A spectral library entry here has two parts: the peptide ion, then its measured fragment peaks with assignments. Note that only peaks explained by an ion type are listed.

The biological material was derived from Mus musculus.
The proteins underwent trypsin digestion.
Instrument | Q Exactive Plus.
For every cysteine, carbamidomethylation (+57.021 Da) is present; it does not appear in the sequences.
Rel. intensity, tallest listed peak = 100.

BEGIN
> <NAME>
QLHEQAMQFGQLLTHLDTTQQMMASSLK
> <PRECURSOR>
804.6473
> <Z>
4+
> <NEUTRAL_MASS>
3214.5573
mass/charge	I	Annotation
636.34	100	y6
707.35	94	b6
767.38	79	y7
895.44	65	y8
838.39	63	b7
966.45	59	b8
505.30	50	y5
690.32	42	b6-NH3
434.26	41	y4
1023.49	28	y9
878.41	27	y8-NH3
1052.54	23	y19++ isotope
949.43	23	b8-NH3
619.29	22	b5-NH3
1340.62	22	y12
1125.56	21	y20++
333.16	21	internal-QFG
1453.71	21	y13
347.23	20	y3
1006.47	20	y9-NH3
1590.77	19	y14
1225.59	18	y11
508.25	18	b4
948.44	17	b8-H2O
689.34	17	b6-H2O
379.21	16	b3
618.31	16	b5-H2O
846.40	16	y15++
1052.03	16	y19++
260.20	16	y2
240.10	16	internal-EQ-H2O
239.11	16	internal-TH
820.38	15	b7-H2O
821.37	15	b7-NH3
877.43	14	y8-H2O
959.49	14	y17++
260.11	14	internal-MQ
903.45	14	y24+++
230.11	12	internal-TQ
352.20	11	internal-LTH
1124.55	11	y10
1691.81	11	y15
483.73	10	b8++
258.11	10	internal-EQ
902.96	10	y16++
242.15	7	b2
810.39	7	a7
1117.05	7	y20-NH3++
419.70	7	b7++
1170.54	7	b10
1037.51	7	b18-H2O++
251.15	6	internal-LH
1096.48	6	b9-NH3
257.12	6	internal-QQ
987.49	6	b17-NH3++
362.18	6	b3-NH3
1298.59	6	b11
276.13	6	internal-QF
1113.52	6	b9
467.22	6	internal-THLD
503.25	6	y9-H2O++
490.24	6	b4-H2O
474.72	6	b8-H2O++
1152.57	6	b20-NH3++
354.18	6	b6++
439.22	6	y8-H2O++
299.17	6	internal-GQL
795.89	5	y14++
465.28	5	internal-LLTH
1046.53	5	b18++
END
Confidence: confident, 99%

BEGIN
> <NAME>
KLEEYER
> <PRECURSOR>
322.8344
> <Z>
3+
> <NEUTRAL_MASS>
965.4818
mass/charge	I	Annotation
86.10	100	L/I immonium
175.12	51	y1
136.08	47	Y immonium
84.08	44	K-NH3 immonium
304.16	33	y2
84.04	30	E-H2O immonium
102.06	22	E immonium
286.15	17	y2-H2O
467.22	12	y3
353.22	7	b3-H2O
242.18	6	b2
158.09	6	y1-NH3
371.23	6	b3
112.09	5	R-NH3 immonium
101.11	4	a1
578.25	3	y4-H2O
224.18	3	b2-H2O
225.16	3	b2-NH3
500.27	3	b4
482.26	2	b4-H2O
END
Confidence: fairly confident, 95%

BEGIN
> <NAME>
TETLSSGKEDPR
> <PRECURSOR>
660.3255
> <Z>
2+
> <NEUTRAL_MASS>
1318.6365
mass/charge	I	Annotation
272.17	100	y2
1048.48	22	b10
175.12	10	y1
231.10	8	b2
875.42	7	y8
332.14	6	b3
203.10	5	a2
314.13	5	b3-H2O
255.14	3	y2-NH3
788.39	3	y7
1030.47	3	b10-H2O
1089.55	2	y10
427.22	2	b4-H2O
988.50	2	y9
254.16	2	y2-H2O
701.36	2	y6
430.19	2	internal-GKED
187.14	1	internal-TL-CO
215.14	1	internal-TL
END
Confidence: confident, 99%